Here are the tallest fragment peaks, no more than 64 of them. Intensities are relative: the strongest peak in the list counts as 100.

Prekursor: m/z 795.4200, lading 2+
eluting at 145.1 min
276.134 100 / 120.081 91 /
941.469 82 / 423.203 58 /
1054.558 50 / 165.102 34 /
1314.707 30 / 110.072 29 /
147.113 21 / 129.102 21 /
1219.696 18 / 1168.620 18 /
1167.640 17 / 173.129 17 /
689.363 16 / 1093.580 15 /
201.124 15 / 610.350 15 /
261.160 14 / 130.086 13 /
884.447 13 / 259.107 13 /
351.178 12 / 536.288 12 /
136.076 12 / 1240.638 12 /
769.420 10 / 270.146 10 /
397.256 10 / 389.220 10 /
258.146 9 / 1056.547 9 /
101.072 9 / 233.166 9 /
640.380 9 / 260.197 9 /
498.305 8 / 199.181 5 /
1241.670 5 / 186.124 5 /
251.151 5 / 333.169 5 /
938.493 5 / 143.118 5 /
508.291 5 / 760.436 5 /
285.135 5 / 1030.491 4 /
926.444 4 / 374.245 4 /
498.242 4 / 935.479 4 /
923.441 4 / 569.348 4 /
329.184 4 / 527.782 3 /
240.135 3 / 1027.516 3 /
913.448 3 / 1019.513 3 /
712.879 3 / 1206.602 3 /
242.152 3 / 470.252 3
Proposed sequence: FQFLIGDEAATHLK
Estimated probability: 99%
PTMs: none
Error: +0.3 ppm
Share of listed intensity explained: 70%
Source protein: Mannose-6-phosphate isomerase (MPI, P34949)
Location: 167-180
Organism: Homo sapiens
Order not fixed by the main ion series: F1-Q2
Fragment ions:
276.134 100 (b2) / 120.081 91 (imm(F)) /
941.469 82 (y9) / 423.203 58 (b3) /
1054.558 50 (y10) / 165.102 34 (unknown) /
1314.707 30 (y12) / 110.072 29 (imm(H)) /
147.113 21 (y1) / 129.102 21 (y1-H2O) /
1219.696 18 (unknown) / 1168.620 18 (unknown) /
1167.640 17 (y11) / 173.129 17 (unknown) /
689.363 16 (b6-NH3) / 1093.580 15 (unknown) /
201.124 15 (unknown) / 610.350 15 (unknown) /
261.160 14 (int FL) / 130.086 13 (y1-NH3) /
884.447 13 (y8) / 259.107 13 (b2-NH3) /
351.178 12 (unknown) / 536.288 12 (b4) /
136.076 12 (unknown) / 1240.638 12 (unknown) /
769.420 10 (y7) / 270.146 10 (unknown) /
397.256 10 (y3) / 389.220 10 (int QFL) /
258.146 9 (unknown) / 1056.547 9 (unknown) /
101.072 9 (imm(Q)) / 233.166 9 (int FL-CO) /
640.380 9 (y6) / 260.197 9 (y2) /
498.305 8 (y4) / 199.181 5 (unknown) /
1241.670 5 (unknown) / 186.124 5 (unknown) /
251.151 5 (int HL) / 333.169 5 (unknown) /
938.493 5 (unknown) / 143.118 5 (unknown) /
508.291 5 (a4) / 760.436 5 (unknown) /
285.135 5 (unknown) / 1030.491 4 (unknown) /
926.444 4 (unknown) / 374.245 4 (int FLI) /
498.242 4 (unknown) / 935.479 4 (unknown) /
923.441 4 (unknown) / 569.348 4 (unknown) /
329.184 4 (unknown) / 527.782 3 (y10²⁺) /
240.135 3 (unknown) / 1027.516 3 (unknown) /
913.448 3 (unknown) / 1019.513 3 (unknown) /
712.879 3 (y13-H2O²⁺) / 1206.602 3 (unknown) /
242.152 3 (unknown) / 470.252 3 (unknown)

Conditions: Sample origin: Homo sapiens. Recorded for this sample: method: Q Exactive, LC-MS/MS. Fragmented using HCD.